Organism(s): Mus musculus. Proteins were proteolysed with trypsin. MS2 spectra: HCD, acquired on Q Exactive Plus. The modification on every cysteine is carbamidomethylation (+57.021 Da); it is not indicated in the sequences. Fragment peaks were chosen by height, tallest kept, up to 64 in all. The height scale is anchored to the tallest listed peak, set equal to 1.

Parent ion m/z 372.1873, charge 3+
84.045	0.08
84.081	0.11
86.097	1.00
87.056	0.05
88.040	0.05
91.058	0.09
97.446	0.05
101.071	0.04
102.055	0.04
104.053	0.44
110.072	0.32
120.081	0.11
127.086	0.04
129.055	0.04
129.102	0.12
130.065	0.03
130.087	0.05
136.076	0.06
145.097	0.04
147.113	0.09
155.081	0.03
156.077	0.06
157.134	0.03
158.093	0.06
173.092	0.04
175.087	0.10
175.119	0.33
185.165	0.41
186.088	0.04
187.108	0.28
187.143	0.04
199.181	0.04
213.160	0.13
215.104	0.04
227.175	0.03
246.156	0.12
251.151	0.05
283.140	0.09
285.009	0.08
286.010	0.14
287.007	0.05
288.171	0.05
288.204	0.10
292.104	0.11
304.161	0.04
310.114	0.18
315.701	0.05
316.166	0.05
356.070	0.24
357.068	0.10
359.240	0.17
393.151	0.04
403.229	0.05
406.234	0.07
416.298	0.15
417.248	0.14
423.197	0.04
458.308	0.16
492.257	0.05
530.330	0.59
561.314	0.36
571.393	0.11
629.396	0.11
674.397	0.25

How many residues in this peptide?
The peptide is 9 residues long.

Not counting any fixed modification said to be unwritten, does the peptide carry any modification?
Yes, this peptide has oxidation on W6.

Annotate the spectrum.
{"y1": 175.119, "y2": 246.156, "y3": 359.240, "y4": 561.314, "y5": 674.397, "y6^2": 406.234, "y8^2": 492.257, "y1-17": 158.093, "internal GDH": 310.114, "internal GDHL": 423.197, "L/I immonium": 86.097, "D immonium": 88.040, "M immonium": 104.053, "H immonium": 110.072}

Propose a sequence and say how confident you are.
MGDHLW(+15.99)IAR (confidence 0.90)

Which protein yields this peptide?
Glutamine synthetase (Glul, P15105), residues 214 to 222.

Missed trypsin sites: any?
It has none.